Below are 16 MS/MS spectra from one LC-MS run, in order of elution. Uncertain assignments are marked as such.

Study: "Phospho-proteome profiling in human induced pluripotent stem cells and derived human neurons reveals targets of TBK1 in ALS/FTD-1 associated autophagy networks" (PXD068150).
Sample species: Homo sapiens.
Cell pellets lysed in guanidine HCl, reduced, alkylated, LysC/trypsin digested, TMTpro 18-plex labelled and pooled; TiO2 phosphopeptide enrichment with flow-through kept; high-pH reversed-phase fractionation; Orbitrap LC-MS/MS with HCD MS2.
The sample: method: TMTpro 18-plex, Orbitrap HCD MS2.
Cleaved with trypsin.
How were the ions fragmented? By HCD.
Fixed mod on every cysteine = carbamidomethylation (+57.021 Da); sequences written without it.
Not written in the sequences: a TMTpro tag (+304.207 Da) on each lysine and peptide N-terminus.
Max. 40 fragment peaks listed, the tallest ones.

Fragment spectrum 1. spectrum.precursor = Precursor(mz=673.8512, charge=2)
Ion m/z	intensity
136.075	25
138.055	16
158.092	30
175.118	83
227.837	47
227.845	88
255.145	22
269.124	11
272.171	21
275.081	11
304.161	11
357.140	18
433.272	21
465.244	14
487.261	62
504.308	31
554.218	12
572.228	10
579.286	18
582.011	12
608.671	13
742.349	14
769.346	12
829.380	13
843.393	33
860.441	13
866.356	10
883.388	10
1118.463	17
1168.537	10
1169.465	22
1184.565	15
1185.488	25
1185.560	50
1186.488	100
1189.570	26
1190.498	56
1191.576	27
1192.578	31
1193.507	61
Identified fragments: [(175.118, "y1 +R"), (272.171, "y2 +P"), (487.261, "y4 +SQ"), (843.393, "y8"), (433.272, "b1 +Q"), (504.308, "b2 +A"), (860.441, "b6"), (158.092, "y1-NH3"), (255.145, "y2-NH3"), (357.140, "internal PGSD"), (572.228, "internal PGSDSQ")]
Likeliest peptide: QAPGSDSQPR
Confidence in the match: high
Chemical formula: C49[13C]7H92N16[15N]2O20; Matched intensity: 31%; Bonds covered: 5 of 9; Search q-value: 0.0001; Taxon: Homo sapiens
Likely co-fragmented peptide: CNYSQSER, 2+, precursor 674.32. Ions: y2 304.161, b2 579.286, b3 742.349, y6 769.346, b4 829.380, y7 883.388

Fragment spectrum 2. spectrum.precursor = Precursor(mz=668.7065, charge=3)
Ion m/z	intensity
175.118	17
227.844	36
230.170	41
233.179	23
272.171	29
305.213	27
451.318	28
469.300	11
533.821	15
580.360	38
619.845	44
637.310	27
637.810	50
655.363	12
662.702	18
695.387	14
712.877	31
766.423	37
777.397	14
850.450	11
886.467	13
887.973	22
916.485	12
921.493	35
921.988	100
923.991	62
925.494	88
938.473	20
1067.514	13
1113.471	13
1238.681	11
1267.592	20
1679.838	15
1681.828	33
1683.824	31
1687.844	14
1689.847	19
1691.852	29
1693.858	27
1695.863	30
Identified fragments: [(451.318, "y1 +K"), (580.360, "y2 +E"), (695.387, "y3 +D"), (766.423, "y4 +A"), (938.473, "y6 +GD"), (1067.514, "y7 +E"), (1267.592, "y9 +AE"), (469.300, "b3²⁺ +KAE"), (533.821, "b4²⁺ +E"), (1238.681, "b6 +GD"), (619.845, "b6²⁺"), (655.363, "b7²⁺ +A"), (712.877, "b8²⁺ +D"), (777.397, "b9²⁺ +E"), (662.702, "p-H2O³⁺"), (305.213, "whole tag")]
Likeliest peptide: KAEEGDADEK
Confidence in the match: high
Chemical formula: C67[13C]21H145N15[15N]6O30; Matched intensity: 31%; Bonds covered: 7 of 9; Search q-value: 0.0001; Taxon: Homo sapiens

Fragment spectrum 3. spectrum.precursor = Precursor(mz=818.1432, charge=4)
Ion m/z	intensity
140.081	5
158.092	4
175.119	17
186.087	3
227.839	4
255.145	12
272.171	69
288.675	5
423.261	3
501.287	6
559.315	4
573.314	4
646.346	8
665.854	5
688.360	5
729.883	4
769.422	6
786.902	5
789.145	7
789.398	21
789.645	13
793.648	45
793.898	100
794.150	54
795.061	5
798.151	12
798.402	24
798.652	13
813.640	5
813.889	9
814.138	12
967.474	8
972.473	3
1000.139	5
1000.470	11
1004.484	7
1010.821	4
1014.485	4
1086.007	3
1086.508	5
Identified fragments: [(175.119, "y1 +R"), (272.171, "y2 +P"), (688.360, "y6"), (288.675, "b2²⁺ +RD"), (501.287, "b6²⁺"), (573.314, "b8²⁺ +GS"), (665.854, "b10²⁺ +GQ"), (729.883, "b11²⁺ +Q"), (786.902, "b12²⁺ +N"), (1000.139, "b25³⁺"), (158.092, "y1-NH3"), (255.145, "y2-NH3"), (972.473, "y9-H3PO4"), (1086.007, "y21-H3PO4²⁺"), (559.315, "b2-NH3"), (646.346, "b3-NH3"), (793.648, "p-H3PO4⁴⁺"), (813.640, "p-H2O⁴⁺"), (813.889, "p-NH3⁴⁺"), (186.087, "internal QG"), (793.898, "p-H3PO4⁴⁺+i"), (794.150, "p-H3PO4⁴⁺+2i"), (814.138, "p-NH3⁴⁺+i"), (1000.470, "b25³⁺+i"), (1086.508, "y21-H3PO4²⁺+i")]
Likeliest peptide: RDSPLQGSGQQNSQAGQRNS[+79.9663]TSSIEPR
Confidence in the match: medium
Competing matches: RDSPLQGSGQQNS[+79.9663]QAGQRNSTSSIEPR, very low
Same sequence; the site is what is uncertain.

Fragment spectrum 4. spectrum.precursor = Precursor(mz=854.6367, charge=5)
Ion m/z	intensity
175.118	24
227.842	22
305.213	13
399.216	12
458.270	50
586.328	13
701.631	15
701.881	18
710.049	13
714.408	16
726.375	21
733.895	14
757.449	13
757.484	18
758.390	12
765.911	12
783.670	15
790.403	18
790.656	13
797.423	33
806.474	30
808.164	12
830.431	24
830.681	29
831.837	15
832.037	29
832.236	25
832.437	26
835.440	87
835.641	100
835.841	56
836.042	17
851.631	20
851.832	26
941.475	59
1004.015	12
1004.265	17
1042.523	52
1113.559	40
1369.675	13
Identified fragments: [(175.118, "y1 +R"), (458.270, "y4 +PSV"), (586.328, "y5 +Q"), (797.423, "y7 +PN"), (399.216, "y7²⁺"), (941.475, "y9 +SG"), (1042.523, "y10 +T"), (1113.559, "y11 +A"), (1369.675, "y13 +QQ"), (305.213, "whole tag")]
Likeliest peptide: S[+79.9663]RGPPRPRPAPAVGEAEDKENQQATSGPNQPSVR
Confidence in the match: low

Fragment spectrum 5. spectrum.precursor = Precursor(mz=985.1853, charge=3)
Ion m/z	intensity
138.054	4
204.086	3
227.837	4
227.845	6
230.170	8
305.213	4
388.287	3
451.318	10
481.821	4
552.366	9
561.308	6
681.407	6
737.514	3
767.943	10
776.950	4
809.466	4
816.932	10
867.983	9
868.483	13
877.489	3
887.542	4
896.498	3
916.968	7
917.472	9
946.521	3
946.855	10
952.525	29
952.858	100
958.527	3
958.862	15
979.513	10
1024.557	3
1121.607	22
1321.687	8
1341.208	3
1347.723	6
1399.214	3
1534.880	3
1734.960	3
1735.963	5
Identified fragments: [(451.318, "y1 +K"), (552.366, "y2 +T"), (681.407, "y3 +E"), (809.466, "y4 +Q"), (896.498, "y5 +S"), (1024.557, "y7 +AG"), (1121.607, "y8 +P"), (561.308, "y8²⁺"), (1321.687, "y10 +AE"), (737.514, "b1 +K"), (816.932, "b8²⁺"), (916.968, "b10²⁺ +AE"), (481.821, "b3-H3PO4²⁺"), (1534.880, "b8-H3PO4"), (767.943, "b8-H3PO4²⁺"), (1734.960, "b10-H3PO4"), (867.983, "b10-H3PO4²⁺"), (952.525, "p-H3PO4³⁺"), (979.513, "p-NH3³⁺"), (305.213, "whole tag"), (868.483, "b10-H3PO4²⁺+i"), (917.472, "b10²⁺+i"), (1735.963, "b10-H3PO4+i")]
Likeliest peptide: KRS[+79.9663]ELSQDAEPAGSQETK
Confidence in the match: medium
Competing matches: KRSELS[+79.9663]QDAEPAGSQETK, very low
Same sequence; the site is what is uncertain.
Taxon: Homo sapiens

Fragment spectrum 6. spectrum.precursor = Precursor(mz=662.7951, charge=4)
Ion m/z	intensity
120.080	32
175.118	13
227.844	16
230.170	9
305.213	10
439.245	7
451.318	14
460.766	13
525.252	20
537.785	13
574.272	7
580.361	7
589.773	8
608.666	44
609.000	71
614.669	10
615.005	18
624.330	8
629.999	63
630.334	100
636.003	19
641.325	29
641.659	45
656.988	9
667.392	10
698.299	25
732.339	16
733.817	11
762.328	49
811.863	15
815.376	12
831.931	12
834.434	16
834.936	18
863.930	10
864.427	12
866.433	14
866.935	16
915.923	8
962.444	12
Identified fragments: [(175.118, "y1 +R"), (574.272, "y4 +HFD"), (732.339, "y6 +AS"), (525.252, "b6²⁺"), (589.773, "b7²⁺ +E"), (698.299, "b9²⁺ +CG"), (733.817, "b10²⁺ +A"), (762.328, "b11²⁺ +G"), (811.863, "b12²⁺ +V"), (815.376, "y7-CH4SO"), (962.444, "y8-CH4SO"), (120.080, "Imm-F"), (305.213, "whole tag")]
Likeliest peptide: RECPSDECGAGVFM[+15.9949]ASHFDR
Confidence in the match: fairly high
Chemical formula: C103[13C]7H167N31[15N]2O37S3; Matched intensity: 27%; Bonds covered: 9 of 19; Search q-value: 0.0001; Taxon: Homo sapiens

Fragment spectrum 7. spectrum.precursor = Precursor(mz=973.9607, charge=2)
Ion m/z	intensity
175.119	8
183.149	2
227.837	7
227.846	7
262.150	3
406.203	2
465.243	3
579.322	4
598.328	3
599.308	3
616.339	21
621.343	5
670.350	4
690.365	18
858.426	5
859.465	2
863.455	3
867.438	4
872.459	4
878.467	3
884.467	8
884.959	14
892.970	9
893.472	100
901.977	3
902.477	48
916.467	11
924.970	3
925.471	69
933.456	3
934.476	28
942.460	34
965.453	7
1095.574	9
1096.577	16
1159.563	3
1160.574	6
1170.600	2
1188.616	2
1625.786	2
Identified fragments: [(175.119, "y1 +R"), (262.150, "y2 +S"), (406.203, "y4 +GS"), (616.339, "y6 +PL"), (1159.563, "y11"), (465.243, "b1 +C"), (621.343, "b2 +R"), (598.328, "y6-H2O"), (599.308, "y6-NH3"), (1095.574, "y11-CH4SO"), (690.365, "b3-H3PO4"), (924.970, "p-H3PO4²⁺"), (965.453, "p-NH3²⁺")]
Likeliest peptide: CRS[+79.9663]PGM[+15.9949]LEPLGSSR
Confidence in the match: high
Chemical formula: C70[13C]7H133N22[15N]2O28PS2; Matched intensity: 18%; Bonds covered: 7 of 13; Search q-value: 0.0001; Taxon: Homo sapiens

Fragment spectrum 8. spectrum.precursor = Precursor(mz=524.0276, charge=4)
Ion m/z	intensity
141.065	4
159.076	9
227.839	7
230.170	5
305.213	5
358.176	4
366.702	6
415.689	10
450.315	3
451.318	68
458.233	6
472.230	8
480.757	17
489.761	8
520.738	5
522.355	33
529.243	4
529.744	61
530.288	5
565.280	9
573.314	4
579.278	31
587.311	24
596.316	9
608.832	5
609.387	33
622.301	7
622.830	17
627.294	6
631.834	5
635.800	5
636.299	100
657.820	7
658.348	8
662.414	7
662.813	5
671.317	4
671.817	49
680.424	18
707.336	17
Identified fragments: [(451.318, "y1 +K"), (522.355, "y2 +A"), (609.387, "y3 +S"), (680.424, "y4 +A"), (358.176, "b3²⁺ +S[+79.9663]RS"), (415.689, "b4²⁺ +D"), (472.230, "b5²⁺ +I"), (529.744, "b6²⁺ +D"), (579.278, "b7²⁺ +V"), (636.299, "b8²⁺ +N"), (671.817, "b9²⁺ +A"), (707.336, "b10²⁺ +A"), (662.414, "y4-H2O"), (366.702, "b4-H3PO4²⁺"), (480.757, "b6-H3PO4²⁺"), (520.738, "b6-H2O²⁺"), (530.288, "b7-H3PO4²⁺"), (587.311, "b8-H3PO4²⁺"), (627.294, "b8-H2O²⁺"), (622.830, "b9-H3PO4²⁺"), (662.813, "b9-H2O²⁺"), (658.348, "b10-H3PO4²⁺"), (141.065, "internal AS-H2O"), (159.076, "internal AS"), (305.213, "whole tag")]
Likeliest peptide: S[+79.9663]RSDIDVNAAASAK
Confidence in the match: medium
Competing matches: SRS[+79.9663]DIDVNAAASAK, very low
Same sequence; the site is what is uncertain.
Taxon: Homo sapiens

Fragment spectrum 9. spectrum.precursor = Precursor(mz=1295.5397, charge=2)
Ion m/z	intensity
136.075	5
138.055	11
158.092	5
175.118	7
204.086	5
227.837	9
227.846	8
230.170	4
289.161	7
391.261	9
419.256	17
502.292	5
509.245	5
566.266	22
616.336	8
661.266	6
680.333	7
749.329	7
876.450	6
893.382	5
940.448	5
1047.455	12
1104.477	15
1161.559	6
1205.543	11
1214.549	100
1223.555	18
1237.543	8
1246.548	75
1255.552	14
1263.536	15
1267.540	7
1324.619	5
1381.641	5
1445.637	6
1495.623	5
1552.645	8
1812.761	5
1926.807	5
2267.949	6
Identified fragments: [(175.118, "y1 +R"), (289.161, "y3 +GG"), (509.245, "y5 +GY"), (566.266, "y6 +G"), (419.256, "b1 +N"), (680.333, "b4 +M[+15.9949]GG"), (940.448, "b6 +PY"), (1445.637, "b12"), (158.092, "y1-NH3"), (749.329, "y9-H3PO4"), (893.382, "y11-H3PO4"), (1047.455, "y13-H3PO4"), (1104.477, "y14-H3PO4"), (1267.540, "y15-H3PO4"), (1495.623, "y18-H3PO4"), (1552.645, "y19-H3PO4"), (1812.761, "y21-H3PO4"), (502.292, "b2-CH4SO"), (616.336, "b4-CH4SO"), (876.450, "b6-CH4SO"), (1161.559, "b10-CH4SO"), (1324.619, "b11-CH4SO"), (1381.641, "b12-CH4SO"), (391.261, "a1"), (1246.548, "p-H3PO4²⁺"), (1263.536, "p-CH4SO²⁺"), (136.075, "Imm-Y")]
Likeliest peptide: NM[+15.9949]GGPYGGGNYGPGGSGGS[+79.9663]GGYGGR
Confidence in the match: fairly high
Competing matches: NM[+15.9949]GGPYGGGNYGPGGS[+79.9663]GGSGGYGGR, very low
Same sequence; the site is what is uncertain.
Chemical formula: C98[13C]7H154N31[15N]2O40PS; Matched intensity: 58%; Bonds covered: 8 of 24; Taxon: Homo sapiens

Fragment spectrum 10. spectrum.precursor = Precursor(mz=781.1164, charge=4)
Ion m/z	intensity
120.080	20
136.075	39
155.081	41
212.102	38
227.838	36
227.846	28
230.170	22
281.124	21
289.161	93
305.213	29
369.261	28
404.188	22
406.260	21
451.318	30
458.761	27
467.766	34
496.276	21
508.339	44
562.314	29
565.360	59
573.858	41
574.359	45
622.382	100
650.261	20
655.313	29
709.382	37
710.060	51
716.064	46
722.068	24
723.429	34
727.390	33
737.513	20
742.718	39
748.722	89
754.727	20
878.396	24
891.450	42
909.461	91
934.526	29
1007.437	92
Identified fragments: [(451.318, "y1 +K"), (508.339, "y2 +G"), (565.360, "y3 +G"), (622.382, "y4 +G"), (723.429, "y5 +T"), (934.526, "y8 +PGG"), (467.766, "y8²⁺"), (496.276, "y9²⁺ +G"), (406.260, "b1 +T"), (878.396, "b5"), (1007.437, "b6 +E"), (458.761, "y8-H2O²⁺"), (562.314, "b3-H3PO4"), (709.382, "b4-H3PO4"), (909.461, "b6-H3PO4"), (155.081, "internal PG"), (212.102, "internal PGG"), (120.080, "Imm-F"), (305.213, "whole tag")]
Likeliest peptide: TSS[+79.9663]FAEPGGGGGGGGGGPGGSASGPGGTGGGK
Confidence in the match: low
Competing matches: TS[+79.9663]SFAEPGGGGGGGGGGPGGSASGPGGTGGGK, low
Same sequence; the site is what is uncertain.
Taxon: Homo sapiens

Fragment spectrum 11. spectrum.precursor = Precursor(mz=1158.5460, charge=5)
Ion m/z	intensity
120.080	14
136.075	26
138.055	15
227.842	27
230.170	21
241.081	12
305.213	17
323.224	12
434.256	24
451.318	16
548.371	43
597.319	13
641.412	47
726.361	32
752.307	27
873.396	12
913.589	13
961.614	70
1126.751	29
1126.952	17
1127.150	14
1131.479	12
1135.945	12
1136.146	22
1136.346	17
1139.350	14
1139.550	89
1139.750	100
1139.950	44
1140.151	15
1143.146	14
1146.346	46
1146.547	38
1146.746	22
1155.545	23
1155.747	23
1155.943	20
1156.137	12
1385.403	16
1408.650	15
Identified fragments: [(451.318, "y1 +K"), (548.371, "y2 +P"), (961.614, "y9²⁺"), (641.412, "y9³⁺"), (434.256, "b1 +E"), (597.319, "b2 +Y"), (726.361, "b3 +E"), (873.396, "b4 +M[+15.9949]"), (1131.479, "b6 +EE"), (120.080, "Imm-F"), (136.075, "Imm-Y"), (305.213, "whole tag")]
Likeliest peptide: EYEM[+15.9949]EEENEFLEYNHAES[+79.9663]EQEYEEEQEPPKVESKPK
Confidence in the match: very low
Competing matches: EYEM[+15.9949]EEENEFLEYNHAESEQEY[+79.9663]EEEQEPPKVESKPK, very low; EYEM[+15.9949]EEENEFLEY[+79.9663]NHAESEQEYEEEQEPPKVESKPK, very low
Same sequence; the site is what is uncertain.

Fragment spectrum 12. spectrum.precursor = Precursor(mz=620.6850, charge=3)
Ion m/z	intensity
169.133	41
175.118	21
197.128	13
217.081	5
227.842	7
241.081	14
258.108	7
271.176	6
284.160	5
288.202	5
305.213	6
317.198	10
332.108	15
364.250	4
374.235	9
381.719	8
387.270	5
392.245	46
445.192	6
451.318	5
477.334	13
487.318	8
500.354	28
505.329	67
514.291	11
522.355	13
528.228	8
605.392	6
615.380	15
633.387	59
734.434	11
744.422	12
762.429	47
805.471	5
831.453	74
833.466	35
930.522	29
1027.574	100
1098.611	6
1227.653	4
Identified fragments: [(175.118, "y1 +R"), (288.202, "y2 +I"), (387.270, "y3 +V"), (500.354, "y4 +L"), (615.380, "y5 +D"), (744.422, "y6 +E"), (831.453, "y7 +S"), (1027.574, "y9 +PV"), (514.291, "y9²⁺"), (1098.611, "y10 +A"), (1227.653, "y11 +E"), (392.245, "b1 +S"), (505.329, "b2 +I"), (633.387, "b3 +Q"), (762.429, "b4 +E"), (833.466, "b5 +A"), (930.522, "b6 +P"), (271.176, "y2-NH3"), (487.318, "b2-H2O"), (364.250, "a1"), (477.334, "a2"), (605.392, "a3"), (734.434, "a4"), (805.471, "a5"), (169.133, "internal PV-CO"), (197.128, "internal PV"), (217.081, "internal SE"), (258.108, "internal QE"), (284.160, "internal PVS"), (332.108, "internal SED"), (445.192, "internal SEDL"), (528.228, "internal PVSED"), (305.213, "whole tag")]
Likeliest peptide: SIQEAPVSEDLVIR
Confidence in the match: high
Chemical formula: C75[13C]7H139N19[15N]2O27; Matched intensity: 92%; Bonds covered: 13 of 13; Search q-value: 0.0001; Taxon: Homo sapiens

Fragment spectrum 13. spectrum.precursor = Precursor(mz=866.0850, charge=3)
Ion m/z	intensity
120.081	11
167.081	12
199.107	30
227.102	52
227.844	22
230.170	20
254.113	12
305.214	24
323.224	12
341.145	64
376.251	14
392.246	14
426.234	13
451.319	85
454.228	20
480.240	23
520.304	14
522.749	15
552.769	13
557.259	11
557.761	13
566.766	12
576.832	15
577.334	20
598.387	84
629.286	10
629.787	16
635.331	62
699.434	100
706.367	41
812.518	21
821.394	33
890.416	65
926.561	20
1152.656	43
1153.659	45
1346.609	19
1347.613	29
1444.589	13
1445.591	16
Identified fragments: [(451.319, "y1 +K"), (598.387, "y2 +F"), (699.434, "y3 +T"), (812.518, "y4 +L"), (926.561, "y5 +N"), (1152.656, "y7 +PE"), (576.832, "y7²⁺"), (392.246, "b1 +S"), (520.304, "b2 +Q"), (635.331, "b3 +D"), (706.367, "b4 +A"), (821.394, "b5 +D"), (1444.589, "b12"), (890.416, "b6-H3PO4"), (1346.609, "b12-H3PO4"), (199.107, "internal PE-CO"), (227.102, "internal PE"), (341.145, "internal PEN"), (454.228, "internal PENL"), (120.081, "Imm-F"), (305.214, "whole tag"), (577.334, "y7²⁺+i"), (1153.659, "y7+i"), (1347.613, "b12-H3PO4+i"), (1445.591, "b12+i")]
Likeliest peptide: SQDADS[+79.9663]PGSSGAPENLTFK
Confidence in the match: high
Chemical formula: C95[13C]14H173N24[15N]4O42P; Matched intensity: 81%; Bonds covered: 11 of 18; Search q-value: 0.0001; Taxon: Homo sapiens

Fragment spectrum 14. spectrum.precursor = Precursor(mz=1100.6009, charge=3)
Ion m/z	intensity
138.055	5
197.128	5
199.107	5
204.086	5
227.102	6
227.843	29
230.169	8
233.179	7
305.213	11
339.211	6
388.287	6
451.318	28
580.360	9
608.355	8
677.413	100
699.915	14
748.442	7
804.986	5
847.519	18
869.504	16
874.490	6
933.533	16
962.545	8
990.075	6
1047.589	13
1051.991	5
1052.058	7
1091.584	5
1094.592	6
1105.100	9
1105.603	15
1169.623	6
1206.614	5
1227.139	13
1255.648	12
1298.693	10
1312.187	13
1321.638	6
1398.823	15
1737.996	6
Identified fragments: [(451.318, "y1 +K"), (580.360, "y2 +E"), (677.413, "y3 +P"), (339.211, "y3²⁺"), (804.986, "y9²⁺"), (1312.187, "b17²⁺"), (1094.592, "p-H2O³⁺"), (305.213, "whole tag")]
Likeliest peptide: TICAILENY[+79.9663]QTEKGITVPEK
Confidence in the match: very low
Competing matches: TICAILENYQT[+79.9663]EKGITVPEK, very low; TICAILENYQTEKGIT[+79.9663]VPEK, very low; T[+79.9663]ICAILENYQTEKGITVPEK, very low
Same sequence; the site is what is uncertain.
Taxon: Homo sapiens

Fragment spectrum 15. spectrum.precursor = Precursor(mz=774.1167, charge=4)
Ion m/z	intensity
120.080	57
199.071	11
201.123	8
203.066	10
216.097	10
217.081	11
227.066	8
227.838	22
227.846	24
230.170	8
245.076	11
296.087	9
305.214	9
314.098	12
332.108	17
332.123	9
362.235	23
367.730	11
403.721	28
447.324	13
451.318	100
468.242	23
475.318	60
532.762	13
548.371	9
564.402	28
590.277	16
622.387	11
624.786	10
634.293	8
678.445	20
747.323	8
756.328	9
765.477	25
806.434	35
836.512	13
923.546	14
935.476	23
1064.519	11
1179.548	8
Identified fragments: [(451.318, "y1 +K"), (564.402, "y2 +L"), (678.445, "y3 +N"), (765.477, "y4 +S"), (836.512, "y5 +A"), (923.546, "y6 +S"), (362.235, "b1 +G"), (475.318, "b2 +L"), (622.387, "b3 +F"), (806.434, "b5-H3PO4"), (935.476, "b6-H3PO4"), (1064.519, "b7-H3PO4"), (1179.548, "b8-H3PO4"), (447.324, "a2"), (199.071, "internal SE-H2O"), (203.066, "internal DS"), (216.097, "internal SQ"), (217.081, "internal SE"), (227.066, "internal DE-H2O"), (245.076, "internal DE"), (314.098, "internal EDS-H2O"), (332.108, "internal EDS"), (120.080, "Imm-F"), (305.214, "whole tag")]
Likeliest peptide: GLFS[+79.9663]DEEDSEDLFSSQSASNLK
Confidence in the match: high
Chemical formula: C117[13C]14H204N27[15N]4O52P; Matched intensity: 72%; Bonds covered: 9 of 21; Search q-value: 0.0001; Taxon: Homo sapiens

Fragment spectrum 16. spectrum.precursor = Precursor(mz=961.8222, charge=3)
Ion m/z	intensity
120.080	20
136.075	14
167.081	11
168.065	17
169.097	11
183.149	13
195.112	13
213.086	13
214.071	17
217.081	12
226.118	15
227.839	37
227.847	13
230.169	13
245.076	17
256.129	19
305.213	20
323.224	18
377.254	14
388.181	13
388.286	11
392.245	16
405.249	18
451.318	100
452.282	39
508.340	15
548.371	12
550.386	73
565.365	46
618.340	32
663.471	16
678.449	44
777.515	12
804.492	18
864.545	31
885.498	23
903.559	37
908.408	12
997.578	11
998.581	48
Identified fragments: [(451.318, "y1 +K"), (550.386, "y2 +V"), (663.471, "y3 +L"), (777.515, "y4 +N"), (864.545, "y5 +S"), (452.282, "b1 +F"), (565.365, "b2 +I"), (678.449, "b3 +I"), (804.492, "b5-H3PO4"), (903.559, "b6-H3PO4"), (217.081, "internal SE"), (245.076, "internal ED"), (120.080, "Imm-F"), (305.213, "whole tag")]
Likeliest peptide: FIIGS[+79.9663]VSEDNSEDEISNLVK
Confidence in the match: fairly high
Competing matches: FIIGSVS[+79.9663]EDNSEDEISNLVK, very low
Same sequence; the site is what is uncertain.
Chemical formula: C110[13C]14H202N25[15N]4O46P; Matched intensity: 52%; Bonds covered: 8 of 19; Taxon: Homo sapiens